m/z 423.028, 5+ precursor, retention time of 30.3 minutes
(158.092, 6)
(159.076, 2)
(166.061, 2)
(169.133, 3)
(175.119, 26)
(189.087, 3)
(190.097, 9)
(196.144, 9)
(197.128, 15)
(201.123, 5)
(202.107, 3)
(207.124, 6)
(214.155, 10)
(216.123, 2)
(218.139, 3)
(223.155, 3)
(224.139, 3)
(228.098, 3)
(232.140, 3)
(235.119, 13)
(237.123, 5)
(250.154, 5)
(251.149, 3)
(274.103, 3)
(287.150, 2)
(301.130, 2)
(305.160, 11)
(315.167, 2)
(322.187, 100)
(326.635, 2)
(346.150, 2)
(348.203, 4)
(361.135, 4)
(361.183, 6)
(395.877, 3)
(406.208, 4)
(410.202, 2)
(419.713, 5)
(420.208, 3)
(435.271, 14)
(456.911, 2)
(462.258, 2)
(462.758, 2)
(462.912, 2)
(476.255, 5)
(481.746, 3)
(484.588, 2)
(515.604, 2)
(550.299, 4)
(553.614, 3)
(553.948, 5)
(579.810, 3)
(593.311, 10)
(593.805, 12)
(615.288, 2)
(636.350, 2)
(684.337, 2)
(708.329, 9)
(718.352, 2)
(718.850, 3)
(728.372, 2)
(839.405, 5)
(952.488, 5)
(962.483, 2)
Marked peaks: y1 +R at 175.119 | y2 +F at 322.187 | y3 +I at 435.271 | y3(2+) at 218.139 | y4 +D at 550.299 | y1-NH3 at 158.092 | y2-NH3 at 305.160 | b2-H2O at 224.139 | b4-H2O at 410.202 | b7-NH3 at 839.405 | b7-H2O(2+) at 419.713 | b7-NH3(2+) at 420.208 | b8-NH3 at 952.488 | b8-H2O(2+) at 476.255 | b10-H2O(2+) at 593.311 | b10-NH3(2+) at 593.805 | a2 at 214.155 | int TG at 159.076 | int ST at 189.087 | int IS at 201.123 | int PH-CO at 207.124 | int HI-CO at 223.155 | int PH at 235.119 | int HI at 251.149 | int TGD at 274.103 | int YH at 301.130 | int ADK at 315.167 | int HIP at 348.203 | int STGD at 361.135
Top candidate: QIADKYHIPHISTGDIFR [0.60] or anything else [0.40]
Precursor neutral mass: 2110.104 Da

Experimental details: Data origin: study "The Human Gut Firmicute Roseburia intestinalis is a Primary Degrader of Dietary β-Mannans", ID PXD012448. The sample comes from Roseburia intestinalis L1-82. Sample details: strain: L1-82; genome: PRJNA30005; medium: YCFA with 0.5% glucose; time: mid-exponential phase. The enzyme used for digestion was trypsin. Spectra from Q Exactive, fragmentation method HCD.